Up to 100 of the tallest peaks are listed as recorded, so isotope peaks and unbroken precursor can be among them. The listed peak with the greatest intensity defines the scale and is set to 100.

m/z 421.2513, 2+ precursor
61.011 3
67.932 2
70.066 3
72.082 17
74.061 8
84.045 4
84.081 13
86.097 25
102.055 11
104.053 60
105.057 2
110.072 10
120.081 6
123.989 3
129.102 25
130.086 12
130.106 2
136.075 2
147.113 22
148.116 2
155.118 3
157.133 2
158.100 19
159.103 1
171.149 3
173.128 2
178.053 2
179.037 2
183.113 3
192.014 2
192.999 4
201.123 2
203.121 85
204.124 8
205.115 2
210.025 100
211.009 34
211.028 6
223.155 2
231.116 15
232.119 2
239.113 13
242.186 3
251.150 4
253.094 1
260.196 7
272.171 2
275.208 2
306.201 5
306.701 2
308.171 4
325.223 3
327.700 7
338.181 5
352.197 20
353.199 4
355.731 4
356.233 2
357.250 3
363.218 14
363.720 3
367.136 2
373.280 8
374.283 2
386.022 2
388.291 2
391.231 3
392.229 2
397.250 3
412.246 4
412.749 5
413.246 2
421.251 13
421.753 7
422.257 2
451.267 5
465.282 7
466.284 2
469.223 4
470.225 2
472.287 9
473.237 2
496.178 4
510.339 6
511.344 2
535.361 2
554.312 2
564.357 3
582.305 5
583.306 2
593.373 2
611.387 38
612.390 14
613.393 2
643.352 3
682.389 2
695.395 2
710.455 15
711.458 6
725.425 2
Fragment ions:
- y1, 147.113
- y2, 260.196
- y3, 373.280
- y4, 510.339
- y5, 611.387
- y5 2+, 306.201
- y6, 710.455
- y6 2+, 355.731
- b2, 231.116
- b4, 469.223
- b5, 582.305
- b6, 695.395
- y1-H2O, 129.102
- y1-NH3, 130.086
- y2-H2O, 242.186
- y5-H2O, 593.373
- a2, 203.121
- a5, 554.312
- precursor-H2O 2+, 412.246
- precursor 2+, 421.251
- VT-CO internal, 173.128
- VT-H2O internal, 183.113
- VT internal, 201.123
- HI-CO internal, 223.155
- TH internal, 239.113
- HI internal, 251.150
- VTH internal, 338.181
- THI internal, 352.197
- VTHI internal, 451.267
- THIL internal, 465.282
- imm(V), 72.082
- imm(T), 74.061
- imm(K-NH3), 84.081
- imm(L/I), 86.097
- imm(M), 104.053
- imm(H), 110.072
- imm(M) iso1, 105.057
- y1-H2O iso1, 130.106
- y1 iso1, 148.116
- a2 iso1, 204.124
- b2 iso1, 232.119
- y5 2+ iso1, 306.701
- THI internal iso1, 353.199
- y6 2+ iso1, 356.233
- y3 iso1, 374.283
- precursor 2+ iso1, 421.753
- precursor 2+ iso2, 422.257
- THIL internal iso1, 466.284
- b4 iso1, 470.225
- y4 iso1, 511.344
- b5 iso1, 583.306
- y5 iso1, 612.390
- y5 iso2, 613.393
- y6 iso1, 711.458
Interpretation: MVTHILK
P(correct): 0.99
PTMs: none | Theoretical neutral mass: 840.4891 Da | Error: -1.3 ppm | Backbone bonds with an ion: 6 of 6 | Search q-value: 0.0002 | Protein match: Stromelysin-2 (MMP10, P09238) | Order not fixed by the main ion series: none

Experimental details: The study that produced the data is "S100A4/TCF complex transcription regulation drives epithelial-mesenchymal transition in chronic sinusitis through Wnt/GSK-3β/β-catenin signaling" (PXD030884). Sample from Homo sapiens. Sample conditions: material: nasal mucosa tissue; clinical group: chronic rhinosinusitis. Digested with trypsin. Acquired on Q Exactive HF with HCD.